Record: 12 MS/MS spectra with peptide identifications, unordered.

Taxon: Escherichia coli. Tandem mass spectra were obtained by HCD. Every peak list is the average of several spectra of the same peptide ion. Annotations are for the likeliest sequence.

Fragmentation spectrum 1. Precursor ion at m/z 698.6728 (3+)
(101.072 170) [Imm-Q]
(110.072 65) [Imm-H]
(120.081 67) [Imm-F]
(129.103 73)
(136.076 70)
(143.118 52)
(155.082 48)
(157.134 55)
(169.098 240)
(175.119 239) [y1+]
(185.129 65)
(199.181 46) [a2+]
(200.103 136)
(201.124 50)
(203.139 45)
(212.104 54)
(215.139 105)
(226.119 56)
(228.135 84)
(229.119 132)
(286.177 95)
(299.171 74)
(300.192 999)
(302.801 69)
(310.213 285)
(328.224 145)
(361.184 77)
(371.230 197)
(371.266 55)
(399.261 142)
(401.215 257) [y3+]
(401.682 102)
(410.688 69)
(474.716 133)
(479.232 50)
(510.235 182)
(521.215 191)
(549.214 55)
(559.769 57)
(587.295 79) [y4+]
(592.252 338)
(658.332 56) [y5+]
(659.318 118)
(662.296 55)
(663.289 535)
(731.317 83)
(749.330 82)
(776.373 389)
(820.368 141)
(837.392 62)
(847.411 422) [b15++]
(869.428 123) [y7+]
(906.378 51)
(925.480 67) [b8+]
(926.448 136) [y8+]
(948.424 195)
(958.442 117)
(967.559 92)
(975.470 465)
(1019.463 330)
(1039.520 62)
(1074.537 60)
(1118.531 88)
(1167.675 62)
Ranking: {"LLFHLDDAN(+0.98)QGPNAWPER": "90%"}
PTMs: deamidation on N9
Chemical formula: C94H136N26O29

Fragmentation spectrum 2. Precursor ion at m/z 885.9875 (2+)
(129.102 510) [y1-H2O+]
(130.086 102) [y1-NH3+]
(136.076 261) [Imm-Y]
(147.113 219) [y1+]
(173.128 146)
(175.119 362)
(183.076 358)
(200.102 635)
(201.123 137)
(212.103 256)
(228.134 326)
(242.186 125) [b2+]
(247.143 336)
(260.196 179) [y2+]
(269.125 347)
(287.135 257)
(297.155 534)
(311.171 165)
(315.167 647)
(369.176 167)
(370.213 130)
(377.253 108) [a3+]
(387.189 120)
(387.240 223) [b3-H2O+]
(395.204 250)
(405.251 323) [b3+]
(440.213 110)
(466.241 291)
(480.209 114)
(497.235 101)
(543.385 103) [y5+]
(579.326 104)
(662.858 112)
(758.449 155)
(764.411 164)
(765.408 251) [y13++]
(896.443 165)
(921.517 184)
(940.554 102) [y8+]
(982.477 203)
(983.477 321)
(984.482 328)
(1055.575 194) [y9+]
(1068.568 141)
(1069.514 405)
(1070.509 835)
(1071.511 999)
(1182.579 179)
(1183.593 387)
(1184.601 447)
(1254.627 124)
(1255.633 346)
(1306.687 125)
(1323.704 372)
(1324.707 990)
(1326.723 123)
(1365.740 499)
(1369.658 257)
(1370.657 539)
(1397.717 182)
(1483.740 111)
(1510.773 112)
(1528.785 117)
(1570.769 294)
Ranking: {"KLYPN(+0.98)VDFYSGIILK": "90%"}
PTMs: deamidation on N5
Chemical formula: C86H131N17O23

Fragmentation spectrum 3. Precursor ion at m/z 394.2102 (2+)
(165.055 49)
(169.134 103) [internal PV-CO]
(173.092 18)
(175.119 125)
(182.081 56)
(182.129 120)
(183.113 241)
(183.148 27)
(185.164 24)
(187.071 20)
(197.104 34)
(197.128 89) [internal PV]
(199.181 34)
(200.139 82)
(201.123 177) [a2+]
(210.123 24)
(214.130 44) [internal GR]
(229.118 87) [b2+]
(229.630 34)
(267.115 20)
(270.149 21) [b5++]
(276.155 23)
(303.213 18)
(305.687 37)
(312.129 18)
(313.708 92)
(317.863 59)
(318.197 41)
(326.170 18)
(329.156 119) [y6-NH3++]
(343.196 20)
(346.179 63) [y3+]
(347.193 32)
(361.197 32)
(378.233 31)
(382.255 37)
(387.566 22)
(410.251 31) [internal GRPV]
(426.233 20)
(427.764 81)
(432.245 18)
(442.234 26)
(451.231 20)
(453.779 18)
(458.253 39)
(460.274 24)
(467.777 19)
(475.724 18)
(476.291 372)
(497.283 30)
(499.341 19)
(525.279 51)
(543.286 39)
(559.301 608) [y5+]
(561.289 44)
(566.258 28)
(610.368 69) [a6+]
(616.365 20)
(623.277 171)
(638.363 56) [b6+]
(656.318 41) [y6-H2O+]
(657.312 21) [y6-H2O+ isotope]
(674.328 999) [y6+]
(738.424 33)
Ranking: {"LDGRPVM": "98%"}
PTMs: none
Chemical formula: C33H58N10O10S

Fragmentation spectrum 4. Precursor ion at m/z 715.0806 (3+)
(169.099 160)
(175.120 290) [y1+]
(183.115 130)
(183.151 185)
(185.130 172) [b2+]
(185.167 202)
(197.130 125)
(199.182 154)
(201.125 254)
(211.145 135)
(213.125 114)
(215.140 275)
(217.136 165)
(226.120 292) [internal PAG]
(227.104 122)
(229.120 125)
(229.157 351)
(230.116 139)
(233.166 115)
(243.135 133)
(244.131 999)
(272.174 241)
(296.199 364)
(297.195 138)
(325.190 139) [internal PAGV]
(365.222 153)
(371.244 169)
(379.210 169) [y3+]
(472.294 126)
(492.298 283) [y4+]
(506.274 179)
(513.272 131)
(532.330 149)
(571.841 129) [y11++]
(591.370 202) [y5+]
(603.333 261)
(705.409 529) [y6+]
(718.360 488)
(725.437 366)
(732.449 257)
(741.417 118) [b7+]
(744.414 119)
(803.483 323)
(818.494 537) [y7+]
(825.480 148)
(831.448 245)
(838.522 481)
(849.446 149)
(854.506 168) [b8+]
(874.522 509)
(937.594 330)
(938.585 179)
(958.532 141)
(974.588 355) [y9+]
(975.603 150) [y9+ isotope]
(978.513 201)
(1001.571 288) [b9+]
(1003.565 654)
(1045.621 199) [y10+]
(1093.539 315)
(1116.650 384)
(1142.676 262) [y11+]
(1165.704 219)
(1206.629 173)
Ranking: {"LAELAKDIFPAGVINVLFGR": "99%"}
PTMs: none
Chemical formula: C101H163N25O26

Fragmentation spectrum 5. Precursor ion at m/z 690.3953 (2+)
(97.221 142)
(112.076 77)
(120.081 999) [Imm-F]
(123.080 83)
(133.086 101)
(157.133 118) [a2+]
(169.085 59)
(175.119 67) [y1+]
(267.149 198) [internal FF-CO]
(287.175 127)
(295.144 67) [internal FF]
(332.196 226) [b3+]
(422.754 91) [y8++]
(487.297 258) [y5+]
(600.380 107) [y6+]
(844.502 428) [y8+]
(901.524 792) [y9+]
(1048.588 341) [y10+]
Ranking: {"LAFFGPFIGAIAR": "99%"}
PTMs: none
Chemical formula: C69H102N16O14

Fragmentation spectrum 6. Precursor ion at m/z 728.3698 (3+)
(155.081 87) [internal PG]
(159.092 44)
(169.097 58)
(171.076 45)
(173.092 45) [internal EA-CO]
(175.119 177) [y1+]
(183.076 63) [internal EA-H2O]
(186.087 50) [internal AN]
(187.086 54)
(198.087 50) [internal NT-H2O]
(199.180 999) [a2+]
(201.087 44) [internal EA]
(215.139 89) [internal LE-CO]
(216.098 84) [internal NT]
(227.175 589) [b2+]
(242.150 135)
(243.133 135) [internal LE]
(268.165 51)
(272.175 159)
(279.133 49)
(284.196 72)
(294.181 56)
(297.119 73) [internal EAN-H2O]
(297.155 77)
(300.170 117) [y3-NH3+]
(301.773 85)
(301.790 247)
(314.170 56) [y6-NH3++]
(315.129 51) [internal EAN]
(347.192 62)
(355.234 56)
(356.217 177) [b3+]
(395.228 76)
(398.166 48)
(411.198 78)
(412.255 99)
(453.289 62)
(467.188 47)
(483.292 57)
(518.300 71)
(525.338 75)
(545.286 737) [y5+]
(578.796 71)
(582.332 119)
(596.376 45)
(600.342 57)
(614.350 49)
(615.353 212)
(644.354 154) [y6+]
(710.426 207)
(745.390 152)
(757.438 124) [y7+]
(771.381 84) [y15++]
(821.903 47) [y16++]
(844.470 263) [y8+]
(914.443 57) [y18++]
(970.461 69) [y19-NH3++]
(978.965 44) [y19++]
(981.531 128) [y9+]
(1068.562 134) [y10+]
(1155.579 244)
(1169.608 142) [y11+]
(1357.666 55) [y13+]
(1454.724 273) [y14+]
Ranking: {"LLEANTSPGMTSHSLVPMAAR": "99%"}
PTMs: none
Chemical formula: C92H155N27O30S2

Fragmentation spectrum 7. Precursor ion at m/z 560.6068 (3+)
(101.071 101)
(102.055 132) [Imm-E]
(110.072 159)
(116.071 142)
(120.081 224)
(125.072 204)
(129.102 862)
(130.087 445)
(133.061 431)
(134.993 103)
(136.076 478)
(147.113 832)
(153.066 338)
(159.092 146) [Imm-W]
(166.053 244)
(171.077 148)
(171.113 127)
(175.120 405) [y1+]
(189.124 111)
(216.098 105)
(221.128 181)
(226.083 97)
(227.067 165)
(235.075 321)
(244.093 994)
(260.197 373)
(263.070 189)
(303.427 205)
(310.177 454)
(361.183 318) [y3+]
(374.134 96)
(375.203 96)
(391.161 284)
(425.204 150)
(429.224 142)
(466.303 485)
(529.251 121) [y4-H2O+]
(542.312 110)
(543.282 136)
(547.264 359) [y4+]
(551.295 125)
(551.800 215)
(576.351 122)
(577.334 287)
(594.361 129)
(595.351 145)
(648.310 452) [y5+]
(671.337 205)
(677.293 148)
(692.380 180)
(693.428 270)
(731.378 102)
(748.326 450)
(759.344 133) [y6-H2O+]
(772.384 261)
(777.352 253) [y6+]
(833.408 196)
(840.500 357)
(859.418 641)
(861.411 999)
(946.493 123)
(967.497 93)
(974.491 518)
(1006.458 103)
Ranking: {"LKENM(+15.99)GTLETWADR": "90%"}
PTMs: oxidation on M5
Chemical formula: C71H114N20O25S

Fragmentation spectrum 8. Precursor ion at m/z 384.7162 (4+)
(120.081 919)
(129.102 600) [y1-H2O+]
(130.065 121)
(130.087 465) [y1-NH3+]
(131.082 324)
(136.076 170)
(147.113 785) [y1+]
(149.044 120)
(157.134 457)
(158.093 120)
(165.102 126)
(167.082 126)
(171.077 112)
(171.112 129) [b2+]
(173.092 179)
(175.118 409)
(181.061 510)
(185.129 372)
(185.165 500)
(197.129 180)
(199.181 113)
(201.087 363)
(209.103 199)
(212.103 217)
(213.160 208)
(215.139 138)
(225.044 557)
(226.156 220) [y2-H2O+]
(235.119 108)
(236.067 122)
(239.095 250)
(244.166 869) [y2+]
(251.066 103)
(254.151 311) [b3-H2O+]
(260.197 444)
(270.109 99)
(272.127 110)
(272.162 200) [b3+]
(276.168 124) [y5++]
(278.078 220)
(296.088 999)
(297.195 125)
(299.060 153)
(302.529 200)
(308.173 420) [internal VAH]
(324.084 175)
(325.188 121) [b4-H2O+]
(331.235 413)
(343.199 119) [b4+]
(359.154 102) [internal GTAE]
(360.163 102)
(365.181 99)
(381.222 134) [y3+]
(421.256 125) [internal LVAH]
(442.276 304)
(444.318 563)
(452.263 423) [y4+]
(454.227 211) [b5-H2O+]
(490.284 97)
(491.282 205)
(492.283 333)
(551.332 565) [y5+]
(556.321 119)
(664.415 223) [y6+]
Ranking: {"LGTAEIESALVAHPK": "99%"}
PTMs: none
Chemical formula: C68H114N18O22

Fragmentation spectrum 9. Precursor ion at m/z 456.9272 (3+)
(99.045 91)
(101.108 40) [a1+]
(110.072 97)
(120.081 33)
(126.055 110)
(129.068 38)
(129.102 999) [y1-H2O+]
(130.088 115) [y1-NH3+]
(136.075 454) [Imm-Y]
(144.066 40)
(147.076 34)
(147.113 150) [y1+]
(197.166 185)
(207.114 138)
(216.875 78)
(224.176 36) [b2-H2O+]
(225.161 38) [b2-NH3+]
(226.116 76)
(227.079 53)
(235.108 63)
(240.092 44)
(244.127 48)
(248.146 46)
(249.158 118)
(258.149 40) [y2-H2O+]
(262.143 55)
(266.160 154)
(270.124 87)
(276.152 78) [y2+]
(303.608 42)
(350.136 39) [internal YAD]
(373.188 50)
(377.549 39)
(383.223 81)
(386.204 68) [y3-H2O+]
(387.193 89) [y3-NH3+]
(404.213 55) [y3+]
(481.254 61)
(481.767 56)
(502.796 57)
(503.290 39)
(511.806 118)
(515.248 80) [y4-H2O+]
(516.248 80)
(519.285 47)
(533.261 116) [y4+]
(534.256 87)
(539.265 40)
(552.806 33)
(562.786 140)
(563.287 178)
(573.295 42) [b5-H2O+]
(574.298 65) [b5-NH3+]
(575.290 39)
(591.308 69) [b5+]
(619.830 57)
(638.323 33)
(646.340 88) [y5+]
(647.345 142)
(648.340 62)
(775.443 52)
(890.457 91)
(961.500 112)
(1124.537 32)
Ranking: {"KIYADK(+4.03)LEQEK": "99%"}
PTMs: a SILAC label on K6
Chemical formula: C61H97[2H]4N15O20

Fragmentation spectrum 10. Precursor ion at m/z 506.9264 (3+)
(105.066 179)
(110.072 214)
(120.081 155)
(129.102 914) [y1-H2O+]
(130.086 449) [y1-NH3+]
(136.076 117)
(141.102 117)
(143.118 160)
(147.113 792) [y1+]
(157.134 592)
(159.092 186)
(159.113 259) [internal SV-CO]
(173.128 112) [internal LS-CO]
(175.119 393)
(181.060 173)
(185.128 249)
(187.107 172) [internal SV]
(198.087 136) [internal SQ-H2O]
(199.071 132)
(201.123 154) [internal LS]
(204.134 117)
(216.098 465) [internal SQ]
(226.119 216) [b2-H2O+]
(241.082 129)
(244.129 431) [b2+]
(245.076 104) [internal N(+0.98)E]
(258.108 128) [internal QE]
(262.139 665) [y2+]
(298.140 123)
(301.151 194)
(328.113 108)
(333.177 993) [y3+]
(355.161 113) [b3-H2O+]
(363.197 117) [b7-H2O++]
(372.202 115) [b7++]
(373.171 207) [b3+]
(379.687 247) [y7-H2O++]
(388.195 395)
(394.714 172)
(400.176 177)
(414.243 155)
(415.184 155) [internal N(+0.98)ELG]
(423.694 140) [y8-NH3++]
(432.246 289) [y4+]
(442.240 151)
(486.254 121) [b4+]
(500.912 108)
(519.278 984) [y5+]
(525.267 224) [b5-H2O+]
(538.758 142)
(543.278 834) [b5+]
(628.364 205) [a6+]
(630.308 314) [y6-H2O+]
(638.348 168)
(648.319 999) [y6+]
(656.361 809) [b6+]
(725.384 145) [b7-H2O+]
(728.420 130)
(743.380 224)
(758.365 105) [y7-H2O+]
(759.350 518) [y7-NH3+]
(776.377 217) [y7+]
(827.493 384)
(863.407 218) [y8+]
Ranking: {"KN(+0.98)ELGLSQESVADK": "99%"}
PTMs: deamidation on N2
Chemical formula: C63H107N17O26

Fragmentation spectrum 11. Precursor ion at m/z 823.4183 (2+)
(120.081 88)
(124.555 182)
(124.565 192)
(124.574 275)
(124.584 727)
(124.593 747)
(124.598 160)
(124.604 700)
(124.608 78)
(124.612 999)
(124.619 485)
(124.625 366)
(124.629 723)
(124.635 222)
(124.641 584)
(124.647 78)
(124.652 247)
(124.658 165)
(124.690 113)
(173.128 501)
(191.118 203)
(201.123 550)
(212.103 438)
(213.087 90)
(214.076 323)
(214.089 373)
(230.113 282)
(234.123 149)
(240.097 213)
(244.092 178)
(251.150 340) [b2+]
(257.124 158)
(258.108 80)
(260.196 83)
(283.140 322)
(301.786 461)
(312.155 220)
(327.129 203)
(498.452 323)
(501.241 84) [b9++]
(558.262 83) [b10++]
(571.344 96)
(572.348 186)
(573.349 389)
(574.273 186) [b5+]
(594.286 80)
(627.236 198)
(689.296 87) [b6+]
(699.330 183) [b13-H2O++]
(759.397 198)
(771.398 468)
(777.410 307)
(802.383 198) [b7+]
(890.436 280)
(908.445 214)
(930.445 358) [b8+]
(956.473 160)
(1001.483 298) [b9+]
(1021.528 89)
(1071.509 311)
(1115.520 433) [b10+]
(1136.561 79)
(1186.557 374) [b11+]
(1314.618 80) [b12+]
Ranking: {"LHGHEDLQANAQTVL": "90%"}
PTMs: none
Chemical formula: C70H112N22O24

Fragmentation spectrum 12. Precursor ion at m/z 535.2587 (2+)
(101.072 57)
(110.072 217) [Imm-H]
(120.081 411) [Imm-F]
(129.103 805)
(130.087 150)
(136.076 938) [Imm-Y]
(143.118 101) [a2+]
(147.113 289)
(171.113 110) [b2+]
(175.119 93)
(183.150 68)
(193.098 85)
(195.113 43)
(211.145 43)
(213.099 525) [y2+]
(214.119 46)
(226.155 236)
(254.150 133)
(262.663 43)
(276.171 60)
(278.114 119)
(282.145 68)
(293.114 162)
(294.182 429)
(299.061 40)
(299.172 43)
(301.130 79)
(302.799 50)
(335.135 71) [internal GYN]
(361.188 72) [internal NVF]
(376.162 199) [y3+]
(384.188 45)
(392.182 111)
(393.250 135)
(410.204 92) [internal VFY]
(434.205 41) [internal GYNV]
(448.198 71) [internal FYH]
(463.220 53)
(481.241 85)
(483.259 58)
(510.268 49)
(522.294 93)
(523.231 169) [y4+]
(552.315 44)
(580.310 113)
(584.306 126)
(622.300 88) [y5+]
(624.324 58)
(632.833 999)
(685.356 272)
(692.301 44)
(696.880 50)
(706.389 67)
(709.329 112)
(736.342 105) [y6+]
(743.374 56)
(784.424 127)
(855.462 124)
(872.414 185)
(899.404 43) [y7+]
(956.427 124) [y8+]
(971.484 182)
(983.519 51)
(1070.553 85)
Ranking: {"LGYNVFYHG": "99%"}
PTMs: none
Chemical formula: C52H68N12O13